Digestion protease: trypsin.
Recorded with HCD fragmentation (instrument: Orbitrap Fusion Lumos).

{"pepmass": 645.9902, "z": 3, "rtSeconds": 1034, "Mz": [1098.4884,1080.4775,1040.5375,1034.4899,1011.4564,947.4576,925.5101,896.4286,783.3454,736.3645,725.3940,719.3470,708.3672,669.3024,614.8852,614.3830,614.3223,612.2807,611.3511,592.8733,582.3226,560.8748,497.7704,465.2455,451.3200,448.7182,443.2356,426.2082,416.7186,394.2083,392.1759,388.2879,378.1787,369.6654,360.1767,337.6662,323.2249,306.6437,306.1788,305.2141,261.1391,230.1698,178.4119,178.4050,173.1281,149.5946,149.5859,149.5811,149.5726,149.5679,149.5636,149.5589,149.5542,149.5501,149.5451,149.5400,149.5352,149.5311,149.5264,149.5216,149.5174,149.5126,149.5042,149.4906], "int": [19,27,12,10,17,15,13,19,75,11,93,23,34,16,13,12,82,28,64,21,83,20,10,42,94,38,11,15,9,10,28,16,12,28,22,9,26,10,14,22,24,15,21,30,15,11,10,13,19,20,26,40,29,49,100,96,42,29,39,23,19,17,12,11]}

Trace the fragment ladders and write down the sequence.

Precursor at m/z 645.9902 and 3+, hence neutral mass 1934.949 Da.

Reading from the C-terminal end, the y series starts at water plus a proton (19.018):
y1 451.3200: +432.3022 = K(+304.21)
y2 611.3511: +160.0311 = C(+57.02)
y3 725.3940: +114.0429 = N
y5 925.5101: +200.1161 = possibly L/I + S, or T + V (order not shown)
y6 1040.5375: +115.0274 = D
Last y ion to whole peptide (MH+): 895.42 = an unassigned stretch

b ladder from the N-terminus, baseline proton = 1.007:
b1 465.2455: +464.2382 = C(+57.02) with the terminal +304.21
b2 612.2807: +147.0352 = M(+15.99)
b3 669.3024: +57.0217 = G
b4 783.3454: +114.0430 = N
b5 896.4286: +113.0832 = L/I
b6 1011.4564: +115.0278 = D
b7 1098.4884: +87.0320 = S

The complement of y 725.3940 lies 113.08 from b 1098.4884: L/I

The peptide [TMTpro]-C[Carbamidomethyl]M[Oxidation]GNIDSINC[Carbamidomethyl]K[TMTpro] is the match, with a theoretical mass of 1934.951 Da. Caveat: nothing in these steps tells L from I.

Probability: 0.99
Peak identities: y1 = 451.3200 | y2 = 611.3511 | y2++ = 306.1788 | y3 = 725.3940 | y5 = 925.5101 | y6 = 1040.5375 | y10++ = 736.3645 | b1 = 465.2455 | b2 = 612.2807 | b3 = 669.3024 | b4 = 783.3454 | b5 = 896.4286 | b6 = 1011.4564 | b7 = 1098.4884 | y3-NH3 = 708.3672 | b4-CH4SO = 719.3470 | b6-CH4SO = 947.4576 | b7-CH4SO = 1034.4899 | b7-H2O = 1080.4775 | intact tag = 305.2141